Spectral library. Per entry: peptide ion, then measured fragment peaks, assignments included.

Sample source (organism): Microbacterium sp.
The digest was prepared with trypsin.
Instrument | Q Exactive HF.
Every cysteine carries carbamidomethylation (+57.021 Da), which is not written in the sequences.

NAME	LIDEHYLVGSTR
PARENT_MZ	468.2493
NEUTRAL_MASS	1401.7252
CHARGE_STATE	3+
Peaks
110.072=55 <immonium H>
159.093=14
175.119=17 <y(1)>
199.181=100 <a(2)>
273.133=12
382.135=48 <internal DEH>
420.220=67 <y(4)>
519.286=69 <y(5)>
545.199=16 <internal DEHY>
588.786=17 <y(10)++>
632.374=80 <y(6)>
795.438=81 <y(7)>
//
Reliability: 99%

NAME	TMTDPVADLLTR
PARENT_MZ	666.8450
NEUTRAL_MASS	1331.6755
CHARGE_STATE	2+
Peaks
101.071=1
104.053=2 <immonium M>
113.071=1
157.097=67
169.133=10 <internal PV-CO>
171.077=1
175.119=5 <y(1)>
185.092=4
189.087=1 <internal TD-CO>
197.128=7 <internal PV>
205.100=76 <a(2)>
215.084=1 <b(2)-H2O>
217.081=3 <internal TD>
233.095=38 <b(2)>
268.162=2
276.166=3 <y(2)>
316.133=2 <b(3)-H2O>
330.110=3
334.142=5 <b(3)>
383.191=2 <internal DPVA>
389.248=3 <y(3)>
431.159=3 <b(4)-H2O>
442.763=9 <y(8)++>
449.170=4 <b(4)>
502.334=17 <y(4)>
617.363=7 <y(5)>
688.398=22 <y(6)>
787.465=12 <y(7)>
884.519=100 <y(8)>
999.545=17 <y(9)>
1100.592=38 <y(10)>
//
Reliability: 99%